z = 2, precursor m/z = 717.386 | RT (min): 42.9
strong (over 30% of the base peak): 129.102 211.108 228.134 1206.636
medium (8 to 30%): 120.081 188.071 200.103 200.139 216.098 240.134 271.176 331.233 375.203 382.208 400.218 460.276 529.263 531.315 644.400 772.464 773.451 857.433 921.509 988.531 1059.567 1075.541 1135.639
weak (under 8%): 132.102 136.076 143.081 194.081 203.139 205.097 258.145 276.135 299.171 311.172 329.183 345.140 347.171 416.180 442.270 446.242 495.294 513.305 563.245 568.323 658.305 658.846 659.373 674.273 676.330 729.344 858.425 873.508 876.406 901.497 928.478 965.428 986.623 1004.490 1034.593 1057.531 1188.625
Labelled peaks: y1 at 132.102; y2 at 203.139; y3 at 331.233; y4 at 460.276; y5 at 531.315; y6 at 644.400; y8 at 901.497; y9 at 988.531; y10 at 1059.567; y11 at 1206.636; b2 at 228.134; b3 at 375.203; b4 at 446.242; y4-18 at 442.270; y5-18 at 513.305; y11-18 at 1188.625; y12-18(2+) at 658.846; b2-17 at 211.108; a2 at 200.139; internal SQ at 216.098; internal EK-18 at 240.134; internal EK at 258.145; internal QF at 276.135; internal AEK-18 at 311.172; internal AEK at 329.183; internal SQE at 345.140; internal QFA at 347.171; internal AEKA at 400.218; internal ASQE at 416.180; F immonium at 120.081
Peptide candidates:
1. VQFASQEIAEKAL [tentative]
2. VQFASQELAEKAL [tentative]
Observed mass: 1432.757 Da

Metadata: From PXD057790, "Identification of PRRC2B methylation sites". Species sampled: Homo sapiens. Conditions of this sample: strain: HEK 293T; extract: chymotrypsin digest. enzyme=chymotrypsin. Which instrument and fragmentation? Q Exactive and HCD.